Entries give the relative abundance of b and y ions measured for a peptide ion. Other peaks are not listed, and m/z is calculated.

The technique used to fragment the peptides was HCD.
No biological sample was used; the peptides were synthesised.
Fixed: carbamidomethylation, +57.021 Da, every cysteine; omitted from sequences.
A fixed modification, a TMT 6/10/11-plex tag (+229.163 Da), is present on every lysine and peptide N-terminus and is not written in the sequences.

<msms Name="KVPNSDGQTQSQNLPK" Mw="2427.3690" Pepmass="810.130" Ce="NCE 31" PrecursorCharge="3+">
<mz_array>237.168 294.218 343.752 376.276 449.300 473.328 492.816 550.329 572.830 578.840 586.413 587.428 642.869 686.497 693.393 700.456 757.422 800.938 828.514 864.968 871.947 897.592 915.546 921.989 978.531 984.624 1043.605 1099.651 1144.652 1156.673 1284.731 1329.732 1385.779 1513.838</mz_array>
<intensity_array>2.0 3.0 8.0 8.0 3.0 100.0 2.0 34.0 1.0 3.0 14.0 9.0 19.0 12.0 17.0 18.0 24.0 13.0 8.0 13.0 2.0 2.0 18.0 25.0 24.0 1.0 5.0 5.0 4.0 2.0 5.0 4.0 2.0 1.0</intensity_array>
<label>"y2++" "b1++" "b2++" "y1" "b4++" "y2" "b5++" "b6++" "y8++" "b7++" "y3" "b1" "b8++" "b2" "b9++" "y4" "b10++" "b11++" "y5" "b12++" "y14++" "b4" "y6" "b13++" "b14++" "b5" "y7" "b6" "y8" "b7" "b8" "y10" "b9" "b10"</label>
</msms>

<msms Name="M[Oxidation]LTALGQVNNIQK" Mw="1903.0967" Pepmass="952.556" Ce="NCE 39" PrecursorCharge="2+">
<mz_array>376.276 377.206 490.290 504.334 591.337 617.418 662.374 731.461 775.459 832.480 845.504 944.573 960.539 1059.607 1072.631 1129.653 1242.737 1287.693 1313.774 1414.822 1527.906</mz_array>
<intensity_array>100.0 43.0 16.0 100.0 18.0 31.0 25.0 30.0 13.0 6.0 53.0 32.0 10.0 4.0 11.0 53.0 24.0 2.0 25.0 13.0 5.0</intensity_array>
<label>"y1" "b1" "b2" "y2" "b3" "y3" "b4" "y4" "b5" "b6" "y5" "y6" "b7" "b8" "y7" "y8" "y9" "b10" "y10" "y11" "y12"</label>
</msms>

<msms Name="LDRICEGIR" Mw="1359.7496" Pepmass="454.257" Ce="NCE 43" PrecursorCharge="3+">
<mz_array>175.119 288.203 307.695 343.254 345.224 364.237 444.252 452.245 458.281 474.267 508.773 509.759 537.284 614.382 634.298 727.466 747.382 1016.540 1073.561</mz_array>
<intensity_array>100.0 5.0 21.0 25.0 55.0 4.0 14.0 25.0 46.0 25.0 18.0 9.0 27.0 1.0 44.0 1.0 18.0 1.0 2.0</intensity_array>
<label>"y1" "y2" "b3++" "b1" "y3" "b4++" "b5++" "y7++" "b2" "y4" "b6++" "y8++" "b7++" "b3" "y5" "b4" "y6" "b6" "b7"</label>
</msms>

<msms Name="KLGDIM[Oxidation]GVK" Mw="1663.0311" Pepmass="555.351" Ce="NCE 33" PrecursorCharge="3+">
<mz_array>294.218 340.204 350.760 376.276 379.270 436.784 475.344 493.326 532.366 566.844 595.354 644.889 679.401 792.485 872.561</mz_array>
<intensity_array>5.0 2.0 5.0 9.0 3.0 100.0 2.0 15.0 11.0 6.0 2.0 2.0 2.0 4.0 2.0</intensity_array>
<label>"b1++" "y4++" "b2++" "y1" "b3++" "b4++" "y2" "b5++" "y3" "b6++" "b7++" "b8++" "y4" "y5" "b4"</label>
</msms>

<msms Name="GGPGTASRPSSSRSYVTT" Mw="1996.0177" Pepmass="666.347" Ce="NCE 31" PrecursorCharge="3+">
<mz_array>120.066 221.113 287.192 344.213 457.256 483.245 498.287 542.767 549.299 599.335 670.372 714.381 750.376 757.404 827.413 855.924 1084.527</mz_array>
<intensity_array>6.0 21.0 5.0 5.0 100.0 3.0 4.0 7.0 4.0 17.0 15.0 4.0 4.0 6.0 9.0 5.0 45.0</intensity_array>
<label>"y1" "y2" "b1" "b2" "b8++" "y4" "b4" "y10++" "b10++" "b5" "b6" "b13++" "y14++" "b7" "y16++" "y17++" "y10"</label>
</msms>

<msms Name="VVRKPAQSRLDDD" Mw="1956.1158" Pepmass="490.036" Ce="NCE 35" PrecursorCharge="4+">
<mz_array>134.045 249.072 292.708 314.560 329.239 346.911 370.590 413.276 442.287 494.321 508.736 543.635 570.358 608.700 687.365 720.316 848.374 919.412 1016.464</mz_array>
<intensity_array>100.0 40.0 86.7 60.0 60.0 6.7 20.0 66.7 40.0 26.7 20.0 26.7 20.0 6.7 26.7 40.0 33.3 20.0 60.0</intensity_array>
<label>"y1" "y2" "b3++" "b4+++" "b1" "b5+++" "b6+++" "b7+++" "b8+++" "b9+++" "y9++" "y12+++" "b11+++" "b12+++" "y10++" "y6" "y7" "y8" "y9"</label>
</msms>

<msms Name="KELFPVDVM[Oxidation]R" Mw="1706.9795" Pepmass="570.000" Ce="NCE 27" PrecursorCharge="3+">
<mz_array>175.119 294.218 358.739 366.689 415.281 421.223 488.815 536.250 586.876 644.389 693.924 732.371 767.441 829.555 879.439 976.623 992.523</mz_array>
<intensity_array>15.0 6.0 28.0 6.0 31.0 40.0 70.0 2.0 8.0 100.0 14.0 14.0 7.0 2.0 4.0 3.0 2.0</intensity_array>
<label>"y1" "b1++" "b2++" "y6++" "b3++" "y3" "b4++" "y4" "b6++" "b7++" "b8++" "y6" "b9++" "b3" "y7" "b4" "y8"</label>
</msms>

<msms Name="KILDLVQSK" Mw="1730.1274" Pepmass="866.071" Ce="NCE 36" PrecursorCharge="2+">
<mz_array>376.276 463.308 464.815 521.357 570.891 587.428 591.366 634.921 678.437 690.435 700.512 803.519 813.596 918.546 928.623 1031.630 1041.707 1140.776 1144.714 1268.834 1355.866</mz_array>
<intensity_array>26.0 34.0 9.0 6.0 5.0 52.0 36.0 7.0 3.0 16.0 23.0 59.0 18.0 19.0 100.0 23.0 27.0 33.0 26.0 20.0 7.0</intensity_array>
<label>"y1" "y2" "b4++" "b5++" "b6++" "b1" "y3" "b7++" "b8++" "y4" "b2" "y5" "b3" "y6" "b4" "y7" "b5" "b6" "y8" "b7" "b8"</label>
</msms>

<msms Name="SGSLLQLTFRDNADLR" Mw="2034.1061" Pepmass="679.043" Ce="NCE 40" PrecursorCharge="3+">
<mz_array>175.119 288.203 317.202 374.224 403.230 461.256 474.267 554.281 574.340 588.310 666.896 687.424 703.337 724.409 781.430 815.482 816.949 859.963 874.462 928.567 931.004</mz_array>
<intensity_array>50.0 100.0 5.0 4.0 3.0 25.0 3.0 1.0 53.0 18.0 2.0 30.0 10.0 8.0 4.0 21.0 3.0 3.0 27.0 4.0 4.0</intensity_array>
<label>"y1" "y2" "b1" "b2" "y3" "b3" "y4" "y9++" "b4" "y5" "b10++" "b5" "y6" "b11++" "b12++" "b6" "b13++" "y15++" "b14++" "b7" "b15++"</label>
</msms>